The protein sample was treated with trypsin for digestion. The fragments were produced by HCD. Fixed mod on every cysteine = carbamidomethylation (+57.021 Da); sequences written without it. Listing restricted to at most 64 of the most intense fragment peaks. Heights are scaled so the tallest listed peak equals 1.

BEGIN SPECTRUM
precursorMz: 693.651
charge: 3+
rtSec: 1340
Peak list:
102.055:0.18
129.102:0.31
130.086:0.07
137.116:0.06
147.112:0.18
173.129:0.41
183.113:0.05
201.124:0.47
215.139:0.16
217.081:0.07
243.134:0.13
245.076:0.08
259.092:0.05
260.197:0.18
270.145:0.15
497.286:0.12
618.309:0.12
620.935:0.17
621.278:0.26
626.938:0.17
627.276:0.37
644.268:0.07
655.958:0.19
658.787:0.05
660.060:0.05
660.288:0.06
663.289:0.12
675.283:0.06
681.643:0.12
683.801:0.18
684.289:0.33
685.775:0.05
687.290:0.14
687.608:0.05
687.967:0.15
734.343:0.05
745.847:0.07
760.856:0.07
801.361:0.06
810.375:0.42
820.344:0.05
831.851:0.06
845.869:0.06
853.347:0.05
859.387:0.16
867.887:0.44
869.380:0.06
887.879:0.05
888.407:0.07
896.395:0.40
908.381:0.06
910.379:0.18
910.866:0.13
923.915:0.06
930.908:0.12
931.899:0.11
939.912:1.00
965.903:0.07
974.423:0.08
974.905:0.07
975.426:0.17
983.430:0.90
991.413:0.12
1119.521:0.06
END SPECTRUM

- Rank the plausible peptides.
  1. LSSGN[Deamidated]EENKKEEDNDEIK [good]

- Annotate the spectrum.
  102.06 (immonium E), 129.10 (y1-H2O), 130.09 (y1-NH3), 147.11 (y1), 173.13 (a2), 183.11 (b2-H2O), 201.12 (b2), 215.14 (int. EI-CO), 217.08 (int. N[Deamidated]E-CO), 243.13 (int. EI), 245.08 (int. N[Deamidated]E), 259.09 (int. EE), 260.20 (y2), 270.15 (b3-H2O), 618.31 (y5), 655.96 (y17+++), 687.97 (prec-NH3+++), 745.85 (y12++), 801.36 (y13-H2O++), 810.38 (y13++), 845.87 (b15++), 859.39 (y14-NH3++), 867.89 (y14++), 887.88 (y15-NH3++), 896.40 (y15++), 910.38 (b16++), 930.91 (y16-H2O++), 939.91 (y16++), 974.42 (y17-H2O++), 974.91 (y17-NH3++), 983.43 (y17++), 991.41 (y8), 1119.52 (y9)